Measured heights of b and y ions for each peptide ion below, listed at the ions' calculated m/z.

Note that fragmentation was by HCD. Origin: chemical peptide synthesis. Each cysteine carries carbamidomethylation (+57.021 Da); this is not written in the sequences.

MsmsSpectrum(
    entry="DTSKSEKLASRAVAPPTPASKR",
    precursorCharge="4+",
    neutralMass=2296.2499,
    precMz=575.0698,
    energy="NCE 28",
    mz=[175.119, 279.672, 390.246, 427.248, 461.283, 482.263, 514.614, 546.965, 558.336, 580.648, 659.383, 687.373, 722.891, 756.436, 771.418, 870.468],
    intensity=[4, 57, 4, 13, 9, 17, 65, 9, 100, 26, 9, 4, 74, 9, 4, 17],
    label=["y1", "y5(2+)", "y3", "y8(2+)", "y4", "b14(3+)", "b15(3+)", "b16(3+)", "y5", "b17(3+)", "y6", "b13(2+)", "b14(2+)", "y7", "b15(2+)", "b17(2+)"]
)

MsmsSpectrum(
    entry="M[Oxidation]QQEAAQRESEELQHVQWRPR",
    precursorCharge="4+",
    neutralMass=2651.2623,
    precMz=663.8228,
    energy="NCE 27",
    mz=[276.101, 404.160, 489.773, 533.202, 553.802, 610.344, 617.319, 660.005, 674.865, 683.684, 707.363, 750.377, 782.903, 793.063, 835.750, 847.424],
    intensity=[19, 7, 2, 2, 2, 7, 5, 9, 5, 23, 33, 58, 2, 100, 16, 2],
    label=["b2", "b3", "y7(2+)", "b4", "y8(2+)", "y9(2+)", "y14(3+)", "y15(3+)", "y10(2+)", "y16(3+)", "y17(3+)", "y18(3+)", "y12(2+)", "y19(3+)", "y20(3+)", "y13(2+)"]
)

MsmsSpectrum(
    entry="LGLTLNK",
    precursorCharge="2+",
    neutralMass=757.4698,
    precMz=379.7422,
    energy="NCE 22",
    mz=[147.113, 171.113, 261.156, 284.197, 294.689, 374.240, 385.245, 475.287, 588.372, 645.393],
    intensity=[3, 22, 8, 5, 8, 9, 3, 33, 37, 100],
    label=["y1", "b2", "y2", "b3", "y5(2+)", "y3", "b4", "y4", "y5", "y6"]
)

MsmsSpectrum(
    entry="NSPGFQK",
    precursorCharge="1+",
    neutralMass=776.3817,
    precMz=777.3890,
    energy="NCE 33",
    mz=[147.113, 202.082, 275.171, 356.156, 422.240, 479.261, 503.225, 576.314, 631.283, 663.346],
    intensity=[2, 5, 10, 3, 8, 6, 4, 100, 4, 13],
    label=["y1", "b2", "y2", "b4", "y3", "y4", "b5", "y5", "b6", "y6"]
)

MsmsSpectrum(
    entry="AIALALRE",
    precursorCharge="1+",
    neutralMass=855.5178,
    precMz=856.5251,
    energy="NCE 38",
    mz=[185.128, 256.166, 304.162, 369.250, 417.246, 440.287, 488.283, 601.367, 672.404, 709.472],
    intensity=[52, 100, 5, 29, 4, 16, 5, 2, 3, 6],
    label=["b2", "b3", "y2", "b4", "y3", "b5", "y4", "y5", "y6", "b7"]
)

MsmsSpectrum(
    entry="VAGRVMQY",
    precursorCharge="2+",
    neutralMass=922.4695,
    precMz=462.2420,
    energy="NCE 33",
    mz=[171.113, 182.081, 228.134, 242.156, 307.676, 310.140, 384.235, 441.180, 483.304, 614.344, 696.350, 742.403, 753.371, 824.408],
    intensity=[19, 49, 1, 1, 1, 6, 18, 2, 11, 49, 1, 34, 76, 100],
    label=["b2", "y1", "b3", "b5(2+)", "b6(2+)", "y2", "b4", "y3", "b5", "b6", "y5", "b7", "y6", "y7"]
)